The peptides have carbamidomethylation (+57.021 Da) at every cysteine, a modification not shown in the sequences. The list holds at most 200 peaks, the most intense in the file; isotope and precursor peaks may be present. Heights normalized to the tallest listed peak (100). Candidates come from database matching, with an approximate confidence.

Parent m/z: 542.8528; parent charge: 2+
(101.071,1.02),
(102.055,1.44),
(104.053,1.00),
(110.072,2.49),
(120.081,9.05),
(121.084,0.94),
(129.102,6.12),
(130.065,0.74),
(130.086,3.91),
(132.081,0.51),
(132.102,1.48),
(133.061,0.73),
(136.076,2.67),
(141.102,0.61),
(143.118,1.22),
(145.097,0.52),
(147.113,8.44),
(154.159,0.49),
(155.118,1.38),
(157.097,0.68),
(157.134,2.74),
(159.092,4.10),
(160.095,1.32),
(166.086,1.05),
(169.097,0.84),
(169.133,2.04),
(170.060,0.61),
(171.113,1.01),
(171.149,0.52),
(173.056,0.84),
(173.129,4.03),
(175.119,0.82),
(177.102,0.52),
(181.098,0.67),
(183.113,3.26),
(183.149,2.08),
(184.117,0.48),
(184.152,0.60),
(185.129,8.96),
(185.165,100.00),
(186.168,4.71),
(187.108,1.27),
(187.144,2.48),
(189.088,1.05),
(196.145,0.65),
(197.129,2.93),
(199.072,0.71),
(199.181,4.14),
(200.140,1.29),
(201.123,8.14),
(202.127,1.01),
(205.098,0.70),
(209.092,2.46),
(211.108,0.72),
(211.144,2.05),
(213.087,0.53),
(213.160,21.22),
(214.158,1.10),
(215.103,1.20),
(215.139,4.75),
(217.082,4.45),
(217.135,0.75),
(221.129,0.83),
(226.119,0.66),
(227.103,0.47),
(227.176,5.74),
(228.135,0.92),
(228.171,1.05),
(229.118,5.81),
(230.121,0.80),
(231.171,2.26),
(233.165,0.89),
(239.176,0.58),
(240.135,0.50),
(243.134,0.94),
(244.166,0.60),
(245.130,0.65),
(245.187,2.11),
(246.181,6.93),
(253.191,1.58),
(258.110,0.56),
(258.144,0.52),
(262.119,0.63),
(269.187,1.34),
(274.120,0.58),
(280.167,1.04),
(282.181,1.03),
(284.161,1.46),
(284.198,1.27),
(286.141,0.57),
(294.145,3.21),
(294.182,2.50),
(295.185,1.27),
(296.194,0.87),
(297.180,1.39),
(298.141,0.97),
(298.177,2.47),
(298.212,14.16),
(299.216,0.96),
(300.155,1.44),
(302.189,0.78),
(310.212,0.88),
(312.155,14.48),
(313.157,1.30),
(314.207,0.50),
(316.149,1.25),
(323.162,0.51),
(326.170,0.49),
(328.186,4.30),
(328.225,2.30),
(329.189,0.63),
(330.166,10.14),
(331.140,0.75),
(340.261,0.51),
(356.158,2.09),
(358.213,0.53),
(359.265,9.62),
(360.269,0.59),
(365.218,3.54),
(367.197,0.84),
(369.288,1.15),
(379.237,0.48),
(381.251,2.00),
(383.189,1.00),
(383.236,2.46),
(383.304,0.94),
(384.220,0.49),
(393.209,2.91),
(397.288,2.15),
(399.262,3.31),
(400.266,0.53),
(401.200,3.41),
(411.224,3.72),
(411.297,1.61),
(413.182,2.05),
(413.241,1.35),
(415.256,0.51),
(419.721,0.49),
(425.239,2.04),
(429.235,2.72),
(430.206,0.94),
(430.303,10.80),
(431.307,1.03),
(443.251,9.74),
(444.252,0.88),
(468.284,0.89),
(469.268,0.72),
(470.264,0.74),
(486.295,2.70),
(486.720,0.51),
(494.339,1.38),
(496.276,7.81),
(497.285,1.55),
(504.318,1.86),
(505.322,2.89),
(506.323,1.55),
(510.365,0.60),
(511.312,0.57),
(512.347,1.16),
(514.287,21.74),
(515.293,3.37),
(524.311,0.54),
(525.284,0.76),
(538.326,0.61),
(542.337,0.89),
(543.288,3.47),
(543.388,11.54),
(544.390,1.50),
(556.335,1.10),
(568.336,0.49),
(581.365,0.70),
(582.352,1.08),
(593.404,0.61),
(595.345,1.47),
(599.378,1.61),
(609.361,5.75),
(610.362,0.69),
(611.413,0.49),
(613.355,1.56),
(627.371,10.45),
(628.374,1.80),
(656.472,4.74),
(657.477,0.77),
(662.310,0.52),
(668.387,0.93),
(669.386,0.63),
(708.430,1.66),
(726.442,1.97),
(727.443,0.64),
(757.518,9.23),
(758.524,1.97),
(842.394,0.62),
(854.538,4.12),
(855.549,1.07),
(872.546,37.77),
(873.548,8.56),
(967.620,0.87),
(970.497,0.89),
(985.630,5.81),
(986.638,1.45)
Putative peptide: VIDTILALVK (0.99)
PTMs: none | Intensity explained: 62% | Cleavages seen: 8 of 9 | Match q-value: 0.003 | Source protein: Pyruvate decarboxylase isozyme 1 (PDC1, P06169) | Protein positions: 200-209 | Termini: one end was not made by the enzyme | Order taken from the database: none
Peak labels: 147.113 y1, 246.181 y2, 359.265 y3, 430.303 y4, 656.472 y6, 757.518 y7, 872.546 y8, 985.630 y9, 213.160 b2, 328.186 b3, 429.235 b4, 726.442 b7, 129.102 y1-H2O, 130.086 y1-NH3, 228.171 y2-H2O, 854.538 y8-H2O, 967.620 y9-H2O, 411.224 b4-H2O, 524.311 b5-H2O, 708.430 b7-H2O, 185.165 a2, 157.134 internal LA-CO, 185.129 internal LA, 187.144 internal TI-CO, 189.088 internal DT-CO, 197.129 internal TI-H2O, 199.072 internal DT-H2O, 199.181 internal IL-CO, 201.123 internal ID-CO, 215.139 internal TI, 217.082 internal DT, 227.176 internal IL, 229.118 internal ID, 284.198 internal ALV, 298.212 internal ILA, 310.212 internal TIL-H2O, 312.155 internal IDT-H2O, 328.225 internal TIL, 330.166 internal IDT, 399.262 internal TILA, 411.297 internal ILAL, 443.251 internal IDTI, 186.168 a2 isotope, 202.127 internal ID-CO isotope, 230.121 internal ID isotope, 299.216 internal ILA isotope, 313.157 internal IDT-H2O isotope, 329.189 b3 isotope, 360.269 y3 isotope, 400.266 internal TILA isotope, 431.307 y4 isotope, 444.252 internal IDTI isotope, 657.477 y6 isotope, 727.443 b7 isotope, 758.524 y7 isotope, 855.549 y8-H2O isotope, 873.548 y8 isotope, 986.638 y9 isotope

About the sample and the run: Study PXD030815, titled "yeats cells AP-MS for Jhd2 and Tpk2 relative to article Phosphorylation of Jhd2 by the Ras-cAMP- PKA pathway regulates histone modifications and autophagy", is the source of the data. Sample organism: Saccharomyces cerevisiae. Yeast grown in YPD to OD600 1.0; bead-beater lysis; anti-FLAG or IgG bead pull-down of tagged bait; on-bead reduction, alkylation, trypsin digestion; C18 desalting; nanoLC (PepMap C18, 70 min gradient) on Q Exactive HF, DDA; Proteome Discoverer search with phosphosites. The sample: material: affinity-purified protein complexes from cell lysate; medium: YPD rich medium; time: grown to OD600 1.0; extract: anti-FLAG or IgG bead affinity purification, on-bead trypsin digest. Protein cleavage by trypsin. These are HCD spectra acquired on Q Exactive HF.